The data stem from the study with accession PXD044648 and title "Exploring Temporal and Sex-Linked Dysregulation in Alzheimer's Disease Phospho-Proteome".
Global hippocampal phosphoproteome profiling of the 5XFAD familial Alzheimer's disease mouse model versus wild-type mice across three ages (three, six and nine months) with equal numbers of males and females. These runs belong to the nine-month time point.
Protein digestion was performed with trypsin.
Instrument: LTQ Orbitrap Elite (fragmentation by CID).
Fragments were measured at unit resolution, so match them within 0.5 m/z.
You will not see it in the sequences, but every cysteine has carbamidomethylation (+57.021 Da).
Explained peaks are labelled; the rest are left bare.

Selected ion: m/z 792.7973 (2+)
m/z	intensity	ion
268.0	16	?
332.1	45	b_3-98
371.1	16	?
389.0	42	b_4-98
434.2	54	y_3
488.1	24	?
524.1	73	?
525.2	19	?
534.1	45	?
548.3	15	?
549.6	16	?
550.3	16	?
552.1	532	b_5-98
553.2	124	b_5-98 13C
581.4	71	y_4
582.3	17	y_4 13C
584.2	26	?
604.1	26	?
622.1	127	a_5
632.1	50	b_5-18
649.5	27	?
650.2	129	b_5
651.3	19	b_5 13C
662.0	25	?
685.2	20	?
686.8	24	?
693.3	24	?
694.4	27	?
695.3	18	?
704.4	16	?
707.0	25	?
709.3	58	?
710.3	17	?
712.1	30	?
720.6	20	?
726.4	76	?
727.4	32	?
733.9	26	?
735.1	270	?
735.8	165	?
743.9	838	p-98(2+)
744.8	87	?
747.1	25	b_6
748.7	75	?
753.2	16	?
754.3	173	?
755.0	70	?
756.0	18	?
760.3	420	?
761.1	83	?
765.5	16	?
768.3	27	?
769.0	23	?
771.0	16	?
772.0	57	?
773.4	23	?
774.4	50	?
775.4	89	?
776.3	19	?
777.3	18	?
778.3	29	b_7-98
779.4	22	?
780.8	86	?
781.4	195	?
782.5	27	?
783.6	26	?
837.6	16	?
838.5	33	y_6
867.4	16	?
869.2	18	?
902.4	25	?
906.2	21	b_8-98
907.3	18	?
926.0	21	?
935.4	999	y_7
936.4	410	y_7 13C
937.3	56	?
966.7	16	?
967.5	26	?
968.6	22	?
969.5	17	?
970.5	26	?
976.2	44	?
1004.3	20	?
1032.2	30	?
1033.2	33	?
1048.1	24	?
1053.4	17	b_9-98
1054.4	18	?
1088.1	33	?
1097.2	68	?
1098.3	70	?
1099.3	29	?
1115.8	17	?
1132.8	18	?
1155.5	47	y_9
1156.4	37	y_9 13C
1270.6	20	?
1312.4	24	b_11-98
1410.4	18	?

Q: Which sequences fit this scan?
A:
* S(ph)M(ox)DGYPEQFCVR, 99%

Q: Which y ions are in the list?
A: y3, y4, y6, y7 and y9.